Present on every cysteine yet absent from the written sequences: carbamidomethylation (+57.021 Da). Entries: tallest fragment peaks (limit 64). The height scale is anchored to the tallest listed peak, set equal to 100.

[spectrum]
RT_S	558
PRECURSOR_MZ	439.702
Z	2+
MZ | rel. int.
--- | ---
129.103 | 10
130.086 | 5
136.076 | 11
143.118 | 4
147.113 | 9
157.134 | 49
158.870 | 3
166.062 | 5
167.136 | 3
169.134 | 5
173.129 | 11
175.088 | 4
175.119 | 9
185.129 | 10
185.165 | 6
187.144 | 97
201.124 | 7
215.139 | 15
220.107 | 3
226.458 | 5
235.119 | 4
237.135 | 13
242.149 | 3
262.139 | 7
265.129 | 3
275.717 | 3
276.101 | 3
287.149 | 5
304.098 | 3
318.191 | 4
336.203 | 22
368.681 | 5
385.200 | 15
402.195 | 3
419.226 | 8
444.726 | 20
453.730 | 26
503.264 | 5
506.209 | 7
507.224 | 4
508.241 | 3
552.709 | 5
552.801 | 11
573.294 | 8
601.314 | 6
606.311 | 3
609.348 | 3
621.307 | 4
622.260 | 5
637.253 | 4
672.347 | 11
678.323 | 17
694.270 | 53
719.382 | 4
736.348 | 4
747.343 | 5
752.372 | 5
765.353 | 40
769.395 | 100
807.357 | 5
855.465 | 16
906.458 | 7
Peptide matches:
  ALGMDEDK | 99%
Molecular formula: C35H59N9O15S | Cleavages seen: 6 of 7
Fragment assignments: 129.103 (y1-H2O); 130.086 (y1-NH3); 147.113 (y1); 157.134 (a2); 185.129 (b2); 242.149 (b3); 262.139 (y2); 304.098 (int GMD); 506.209 (y4); 637.253 (y5); 694.270 (y6); 807.357 (y7)

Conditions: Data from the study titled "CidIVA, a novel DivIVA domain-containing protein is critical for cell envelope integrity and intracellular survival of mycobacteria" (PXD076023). Sample conditions: organism: Mycobacterium smegmatis; material: cell lysate immunoprecipitate; treatment: anti-FLAG pull-down; time: 12 h growth. The proteins were cleaved with trypsin. The spectra come from orbitrap, and fragmentation was by HCD.